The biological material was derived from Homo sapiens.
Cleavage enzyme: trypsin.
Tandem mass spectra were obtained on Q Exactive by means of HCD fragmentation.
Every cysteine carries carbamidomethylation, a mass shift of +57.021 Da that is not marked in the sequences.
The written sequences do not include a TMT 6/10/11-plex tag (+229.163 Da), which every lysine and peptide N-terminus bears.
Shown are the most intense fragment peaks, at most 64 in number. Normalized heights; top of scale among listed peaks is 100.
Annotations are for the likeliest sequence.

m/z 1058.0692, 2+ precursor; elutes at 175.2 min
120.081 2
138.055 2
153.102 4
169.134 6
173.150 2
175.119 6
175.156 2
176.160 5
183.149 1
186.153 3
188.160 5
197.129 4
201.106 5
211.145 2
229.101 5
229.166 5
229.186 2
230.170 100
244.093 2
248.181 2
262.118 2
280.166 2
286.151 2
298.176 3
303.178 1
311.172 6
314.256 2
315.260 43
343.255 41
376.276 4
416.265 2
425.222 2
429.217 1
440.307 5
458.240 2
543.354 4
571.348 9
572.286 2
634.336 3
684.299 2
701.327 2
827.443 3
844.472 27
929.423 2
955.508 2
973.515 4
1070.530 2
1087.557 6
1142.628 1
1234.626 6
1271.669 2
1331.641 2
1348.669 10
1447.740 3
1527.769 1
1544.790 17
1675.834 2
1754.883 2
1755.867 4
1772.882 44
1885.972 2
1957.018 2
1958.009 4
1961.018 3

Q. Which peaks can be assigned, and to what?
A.
230.170 → intact tag
1772.882 → y15
315.260 → a1
343.255 → b1
844.472 → y7
1544.790 → y13
1348.669 → y11
571.348 → b3
311.172 → internal PVN
175.119 → y1
169.134 → internal PV-CO
1087.557 → y9
1234.626 → y10
440.307 → b2
229.101 → internal PM
201.106 → internal PM-CO
1755.867 → y15-NH3
543.354 → a3
197.129 → internal PV
973.515 → y8
634.336 → y5
298.176 → internal PLS
827.443 → y7-NH3
1447.740 → y12
280.166 → internal PLS-H2O
701.327 → internal PVNFNE
120.081 → immonium F
425.222 → internal PMPV
458.240 → internal PVNF
416.265 → y3
1675.834 → y14
1271.669 → b9
211.145 → internal PL
1331.641 → y11-NH3
572.286 → internal PVNFN
1754.883 → y15-H2O
286.151 → y2-NH3
262.118 → internal NF
1070.530 → y9-NH3
955.508 → y8-H2O
244.093 → internal NE
1527.769 → y13-NH3
183.149 → internal PL-CO
303.178 → y2
429.217 → internal PLSM
1142.628 → b8

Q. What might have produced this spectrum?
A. IPMPVNFNEPLSMLQR
Certainty: 99%

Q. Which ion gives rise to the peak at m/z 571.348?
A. At m/z 571.348: b3, corresponding to the first 3 residues (IPM), charge 1+.

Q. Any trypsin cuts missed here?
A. No.

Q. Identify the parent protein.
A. Oxysterol-binding protein 1 (OSBP, P22059), residues 434 to 449; it is shared, with other genes numbering 1.